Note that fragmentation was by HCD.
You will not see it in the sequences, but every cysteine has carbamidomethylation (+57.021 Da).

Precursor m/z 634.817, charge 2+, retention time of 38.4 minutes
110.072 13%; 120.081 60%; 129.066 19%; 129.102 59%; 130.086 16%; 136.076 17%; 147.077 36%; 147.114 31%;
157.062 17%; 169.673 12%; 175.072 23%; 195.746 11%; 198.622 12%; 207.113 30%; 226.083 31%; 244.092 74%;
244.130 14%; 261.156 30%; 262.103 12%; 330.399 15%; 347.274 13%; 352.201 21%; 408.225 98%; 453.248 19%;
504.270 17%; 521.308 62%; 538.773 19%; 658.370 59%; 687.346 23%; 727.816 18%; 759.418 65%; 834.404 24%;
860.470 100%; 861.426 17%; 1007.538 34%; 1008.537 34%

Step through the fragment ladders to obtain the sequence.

The precursor ion at m/z 634.817 carries charge 2+, so its neutral mass is 1267.619 Da.

The y series is read from the C-terminus and starts from water plus a proton (19.018):
y1 147.114: +128.096 = K
y2 261.156: +114.042 = N
y3 408.225: +147.069 = F
y4 521.308: +113.083 = L/I
y5 658.370: +137.062 = H
y6 759.418: +101.048 = T
y7 860.470: +101.052 = T
y8 1007.538: +147.068 = F
Delta (MH+ - last y): 261.09 = a gap consistent with C(+57.02) + T, or M(+15.99) + N

Here is the b series, read from the N-terminus and starting from a proton (1.007):
b2 175.072: +174.065 = maybe S + S
b3 262.103: +87.031 = S
b(n) 861.426: +599.323 = a gap, left open
From the last b ion to the whole peptide (MH+ - H2O): 389.19 = a gap, left open

Together the steps give [174.065]SFTTHLFNK, with each open stretch written as its mass. Each L may be isoleucine.

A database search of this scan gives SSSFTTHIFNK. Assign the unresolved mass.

Gap 174.065 -> SS (174.064)
Its calculated mass is 1267.620 Da, and the precursor gives 1267.619.

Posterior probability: 0.99
Peak annotations:
| m/z | ion |
|---|---|
| 110.072 | imm. H |
| 120.081 | imm. F |
| 129.102 | y1-H2O |
| 130.086 | y1-NH3 |
| 147.077 | a2 |
| 147.114 | y1 |
| 157.062 | b2-H2O |
| 175.072 | b2 |
| 244.092 | b3-H2O |
| 244.130 | y2-NH3 |
| 261.156 | y2 |
| 262.103 | b3 |
| 352.201 | int(THI) |
| 408.225 | y3 |
| 453.248 | int(TTHI) |
| 504.270 | y8++ |
| 521.308 | y4 |
| 538.773 | y9-H2O++ |
| 658.370 | y5 |
| 759.418 | y6 |
| 860.470 | y7 |
| 861.426 | b8 |
| 1007.538 | y8 |
| 1008.537 | y8 M+1 |